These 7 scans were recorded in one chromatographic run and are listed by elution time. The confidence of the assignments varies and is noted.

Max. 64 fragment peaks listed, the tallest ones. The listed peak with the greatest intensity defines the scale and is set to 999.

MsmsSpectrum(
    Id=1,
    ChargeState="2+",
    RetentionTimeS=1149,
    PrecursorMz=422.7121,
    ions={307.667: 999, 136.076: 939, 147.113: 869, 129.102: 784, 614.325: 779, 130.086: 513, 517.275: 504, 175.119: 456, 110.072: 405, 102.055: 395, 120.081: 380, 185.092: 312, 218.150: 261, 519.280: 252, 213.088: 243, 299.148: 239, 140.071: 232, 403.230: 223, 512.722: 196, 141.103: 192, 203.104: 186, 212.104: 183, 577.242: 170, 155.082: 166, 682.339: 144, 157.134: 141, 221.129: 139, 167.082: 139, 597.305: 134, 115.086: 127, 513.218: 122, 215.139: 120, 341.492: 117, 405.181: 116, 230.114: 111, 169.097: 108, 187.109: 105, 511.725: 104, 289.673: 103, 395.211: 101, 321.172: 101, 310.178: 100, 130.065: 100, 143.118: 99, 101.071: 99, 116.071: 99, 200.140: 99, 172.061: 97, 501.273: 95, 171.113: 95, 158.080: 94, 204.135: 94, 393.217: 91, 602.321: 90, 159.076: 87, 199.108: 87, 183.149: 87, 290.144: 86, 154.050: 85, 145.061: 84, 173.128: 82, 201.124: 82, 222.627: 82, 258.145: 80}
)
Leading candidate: ETPNLDR
Estimated probability: 85%
Modifications: none
Explained intensity: 29%
Protein match: N-acetylgalactosamine-6-sulfatase (GALNS, P34059)
Fragment ions: a_1 (102.055) | y_1 (175.119) | a_2 (203.104) | b_2-H2O (213.088) | y_2 (290.144) | y_5²⁺ (307.667) | y_3 (403.230) | y_4 (517.275) | y_5-NH3 (597.305) | y_5 (614.325)

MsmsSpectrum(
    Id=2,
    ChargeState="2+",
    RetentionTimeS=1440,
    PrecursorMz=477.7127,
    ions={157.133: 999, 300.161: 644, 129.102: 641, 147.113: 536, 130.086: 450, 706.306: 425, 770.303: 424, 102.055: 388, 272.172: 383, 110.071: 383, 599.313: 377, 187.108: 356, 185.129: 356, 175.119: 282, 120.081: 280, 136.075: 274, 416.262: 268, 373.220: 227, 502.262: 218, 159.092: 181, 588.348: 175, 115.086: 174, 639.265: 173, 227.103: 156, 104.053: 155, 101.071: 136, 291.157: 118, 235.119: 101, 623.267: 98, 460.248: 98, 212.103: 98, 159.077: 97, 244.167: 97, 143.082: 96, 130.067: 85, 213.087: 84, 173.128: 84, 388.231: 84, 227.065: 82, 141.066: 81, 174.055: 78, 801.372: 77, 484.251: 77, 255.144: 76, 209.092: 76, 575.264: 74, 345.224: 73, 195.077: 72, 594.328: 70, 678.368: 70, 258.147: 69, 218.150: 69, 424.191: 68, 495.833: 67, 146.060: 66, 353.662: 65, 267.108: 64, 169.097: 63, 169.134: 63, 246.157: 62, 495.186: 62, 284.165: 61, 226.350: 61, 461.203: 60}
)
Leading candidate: unidentified

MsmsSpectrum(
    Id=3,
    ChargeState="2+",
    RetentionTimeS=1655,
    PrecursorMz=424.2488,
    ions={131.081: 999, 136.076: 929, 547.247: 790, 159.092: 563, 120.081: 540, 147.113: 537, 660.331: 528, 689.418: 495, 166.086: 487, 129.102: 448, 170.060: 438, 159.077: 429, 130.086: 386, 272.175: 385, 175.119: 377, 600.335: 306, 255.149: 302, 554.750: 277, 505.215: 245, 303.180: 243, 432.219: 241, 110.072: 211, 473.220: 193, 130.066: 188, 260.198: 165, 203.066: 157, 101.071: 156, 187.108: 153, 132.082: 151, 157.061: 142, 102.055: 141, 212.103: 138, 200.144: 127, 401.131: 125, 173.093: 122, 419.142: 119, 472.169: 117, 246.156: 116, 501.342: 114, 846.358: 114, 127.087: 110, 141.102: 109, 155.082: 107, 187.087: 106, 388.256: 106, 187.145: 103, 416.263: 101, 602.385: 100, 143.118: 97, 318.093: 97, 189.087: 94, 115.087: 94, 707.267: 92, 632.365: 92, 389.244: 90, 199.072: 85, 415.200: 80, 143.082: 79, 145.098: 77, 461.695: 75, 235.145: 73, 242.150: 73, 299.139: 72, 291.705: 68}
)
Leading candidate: SASTIQLK
Estimated probability: 95%
Modifications: none
Explained intensity: 26%
Protein match: Zinc transporter ZIP12 (SLC39A12, Q504Y0)
Fragment ions: immonium Q (101.071) | y_1-H2O (129.102) | y_1-NH3 (130.086) | a_2 (131.081) | y_1 (147.113) | b_2 (159.077) | y_2 (260.198) | y_3 (388.256) | y_4 (501.342) | y_5 (602.385) | y_6 (689.418)

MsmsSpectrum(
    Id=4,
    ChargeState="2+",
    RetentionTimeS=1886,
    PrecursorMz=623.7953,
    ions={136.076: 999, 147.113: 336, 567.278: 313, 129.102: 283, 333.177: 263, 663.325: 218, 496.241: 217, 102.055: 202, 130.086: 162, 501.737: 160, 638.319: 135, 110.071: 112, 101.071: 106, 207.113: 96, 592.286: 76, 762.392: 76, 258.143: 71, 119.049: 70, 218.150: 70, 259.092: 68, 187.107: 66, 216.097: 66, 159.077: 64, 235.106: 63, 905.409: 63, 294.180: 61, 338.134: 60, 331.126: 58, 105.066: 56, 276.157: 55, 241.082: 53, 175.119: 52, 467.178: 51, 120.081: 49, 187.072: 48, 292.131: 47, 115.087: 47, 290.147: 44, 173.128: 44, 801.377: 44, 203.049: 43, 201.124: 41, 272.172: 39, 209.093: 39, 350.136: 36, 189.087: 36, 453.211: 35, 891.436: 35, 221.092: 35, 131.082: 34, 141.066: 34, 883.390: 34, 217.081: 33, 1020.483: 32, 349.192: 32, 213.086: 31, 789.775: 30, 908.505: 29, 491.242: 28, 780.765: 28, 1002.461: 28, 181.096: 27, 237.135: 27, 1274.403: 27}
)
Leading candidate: EPEEVATC[+57.0215]VGR
Estimated probability: 90%
Modifications: carbamidomethylation on C8
Explained intensity: 18%
Protein match: Cell surface glycoprotein MUC18 (MCAM, P43121)
Fragment ions: a_1 (102.055) | y_1 (175.119) | b_2-H2O (209.093) | b_3-H2O (338.134) | b_4-H2O (467.178) | y_4 (491.242) | y_9-H2O²⁺ (501.737) | y_5 (592.286) | y_6 (663.325) | y_7 (762.392) | y_8 (891.436) | y_9-H2O (1002.461) | y_9 (1020.483)

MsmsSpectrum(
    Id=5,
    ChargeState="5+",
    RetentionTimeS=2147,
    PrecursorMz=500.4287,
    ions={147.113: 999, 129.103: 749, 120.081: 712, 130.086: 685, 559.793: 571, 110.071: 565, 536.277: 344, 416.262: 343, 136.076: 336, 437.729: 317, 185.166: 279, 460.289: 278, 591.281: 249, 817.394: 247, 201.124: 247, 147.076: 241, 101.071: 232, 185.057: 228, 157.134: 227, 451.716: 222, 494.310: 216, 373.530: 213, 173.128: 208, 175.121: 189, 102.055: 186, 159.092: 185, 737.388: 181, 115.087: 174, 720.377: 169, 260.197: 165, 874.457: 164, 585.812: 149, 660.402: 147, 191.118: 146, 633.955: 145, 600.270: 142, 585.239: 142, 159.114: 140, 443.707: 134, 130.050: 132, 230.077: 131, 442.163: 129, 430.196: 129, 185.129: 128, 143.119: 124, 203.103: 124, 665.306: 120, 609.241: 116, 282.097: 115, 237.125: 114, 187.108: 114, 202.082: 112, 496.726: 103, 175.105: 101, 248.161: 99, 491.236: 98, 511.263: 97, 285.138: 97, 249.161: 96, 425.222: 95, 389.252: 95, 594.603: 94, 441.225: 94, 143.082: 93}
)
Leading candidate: none found

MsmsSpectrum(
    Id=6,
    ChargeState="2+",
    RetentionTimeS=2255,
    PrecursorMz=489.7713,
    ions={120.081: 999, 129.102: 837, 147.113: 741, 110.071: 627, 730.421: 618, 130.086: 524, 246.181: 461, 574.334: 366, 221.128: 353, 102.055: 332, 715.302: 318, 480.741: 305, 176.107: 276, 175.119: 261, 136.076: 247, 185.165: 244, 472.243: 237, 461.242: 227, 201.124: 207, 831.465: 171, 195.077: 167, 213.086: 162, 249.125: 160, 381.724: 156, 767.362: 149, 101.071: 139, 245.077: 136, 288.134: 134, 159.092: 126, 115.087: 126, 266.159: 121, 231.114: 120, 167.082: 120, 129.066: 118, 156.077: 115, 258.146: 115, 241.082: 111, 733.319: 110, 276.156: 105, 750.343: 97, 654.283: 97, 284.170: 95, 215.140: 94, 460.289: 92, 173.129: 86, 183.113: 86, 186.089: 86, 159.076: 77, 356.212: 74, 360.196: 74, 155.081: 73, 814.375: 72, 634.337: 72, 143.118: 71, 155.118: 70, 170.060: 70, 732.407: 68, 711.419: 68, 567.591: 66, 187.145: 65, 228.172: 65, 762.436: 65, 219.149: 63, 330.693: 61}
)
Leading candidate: FTGVITQGR
Estimated probability: 90%
Modifications: none
Explained intensity: 29%
Fragment ions: immonium Q (101.071) | immonium F (120.081) | y_1 (175.119) | a_2 (221.128) | b_2-H2O (231.114) | b_2 (249.125) | TGV internal (258.146) | b_3-H2O (288.134) | y_3 (360.196) | y_4 (461.242) | y_5 (574.334) | y_7 (730.421) | y_8 (831.465)

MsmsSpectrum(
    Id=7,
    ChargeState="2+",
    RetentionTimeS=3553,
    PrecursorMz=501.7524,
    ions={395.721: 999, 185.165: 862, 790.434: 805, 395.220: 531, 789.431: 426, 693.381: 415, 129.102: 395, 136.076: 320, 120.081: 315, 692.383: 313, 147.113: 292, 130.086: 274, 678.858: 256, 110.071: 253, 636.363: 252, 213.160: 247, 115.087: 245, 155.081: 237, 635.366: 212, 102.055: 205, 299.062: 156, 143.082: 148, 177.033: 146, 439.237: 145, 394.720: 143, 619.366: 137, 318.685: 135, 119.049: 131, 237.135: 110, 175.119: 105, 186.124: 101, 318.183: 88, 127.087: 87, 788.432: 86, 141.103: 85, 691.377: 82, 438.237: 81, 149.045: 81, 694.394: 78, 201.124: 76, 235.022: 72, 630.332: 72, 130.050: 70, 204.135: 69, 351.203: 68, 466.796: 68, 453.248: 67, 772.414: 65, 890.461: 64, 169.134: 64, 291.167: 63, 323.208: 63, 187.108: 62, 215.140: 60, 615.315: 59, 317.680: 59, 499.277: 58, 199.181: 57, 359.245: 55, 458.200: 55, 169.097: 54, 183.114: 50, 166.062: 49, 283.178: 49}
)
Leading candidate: unassigned

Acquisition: This sample is of Homo sapiens origin. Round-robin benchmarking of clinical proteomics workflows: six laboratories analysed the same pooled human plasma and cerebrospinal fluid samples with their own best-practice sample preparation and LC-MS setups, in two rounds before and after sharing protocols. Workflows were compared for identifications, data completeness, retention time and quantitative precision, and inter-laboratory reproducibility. The enzyme used for digestion was trypsin. Ion dissociation was performed by HCD.